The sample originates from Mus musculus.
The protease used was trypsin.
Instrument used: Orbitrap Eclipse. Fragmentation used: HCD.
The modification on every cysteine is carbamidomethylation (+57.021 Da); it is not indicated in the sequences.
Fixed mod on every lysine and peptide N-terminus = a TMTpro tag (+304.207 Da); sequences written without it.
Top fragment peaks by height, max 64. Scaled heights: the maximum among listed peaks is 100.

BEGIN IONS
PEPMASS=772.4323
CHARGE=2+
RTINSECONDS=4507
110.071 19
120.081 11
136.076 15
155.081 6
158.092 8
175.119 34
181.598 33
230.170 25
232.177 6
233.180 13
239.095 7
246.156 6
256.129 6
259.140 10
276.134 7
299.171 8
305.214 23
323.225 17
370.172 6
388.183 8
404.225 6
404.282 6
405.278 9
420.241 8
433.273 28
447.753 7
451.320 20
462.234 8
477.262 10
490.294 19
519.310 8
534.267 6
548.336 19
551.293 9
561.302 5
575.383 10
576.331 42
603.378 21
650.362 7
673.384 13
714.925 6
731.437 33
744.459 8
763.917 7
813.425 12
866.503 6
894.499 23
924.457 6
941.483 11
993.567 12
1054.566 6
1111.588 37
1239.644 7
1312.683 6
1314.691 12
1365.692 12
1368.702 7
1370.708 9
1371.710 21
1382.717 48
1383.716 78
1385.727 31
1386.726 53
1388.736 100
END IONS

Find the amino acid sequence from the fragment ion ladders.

The precursor ion at m/z 772.4323 carries charge 2+, so its neutral mass is 1542.850 Da.

y series from the C-terminal end, starting value H2O + H+ (19.018):
y1 175.119: +156.101 = R
y3 404.225: +229.106 = possibly Q + T (order not shown)
y4 551.293: +147.068 = F
y5 650.362: +99.069 = V
y6 813.425: +163.063 = Y
y7 941.483: +128.058 = Q
y8 1054.566: +113.083 = L/I
y9 1111.588: +57.022 = G
End of the y ladder to MH+: 432.27 = Q with the terminal +304.21

From the N-terminus, the b series, with one proton (1.007) as its origin:
b1 433.273: +432.266 = Q with the terminal +304.21
b2 490.294: +57.021 = G
b3 603.378: +113.084 = L/I
b4 731.437: +128.059 = Q
b5 894.499: +163.062 = Y
b6 993.567: +99.068 = V

So far the sequence reads QGLQYVF[229.106]R, with masses in place of the unread parts. Leu and Ile weigh the same, so both are written L.

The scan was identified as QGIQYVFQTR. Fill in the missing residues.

QT weighs 229.106, for the gap of 229.106.
Peptide mass: 1542.848 Da (calculated).

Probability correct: 0.99
Interpreted peaks: immonium F 120.081, immonium Y 136.076, y1-NH3 158.092, y1 175.119, y2-NH3 259.140, internal GIQ 299.171, cleaved tag 305.214, y3 404.225, a1 405.278, b1 433.273, internal GIQY 462.234, b2 490.294, y4-NH3 534.267, y4 551.293, a3 575.383, b3 603.378, y5 650.362, b4 731.437, precursor-NH3^2 763.917, y6 813.425, a5 866.503, b5 894.499, y7-NH3 924.457, y7 941.483, b6 993.567, y8 1054.566, y9 1111.588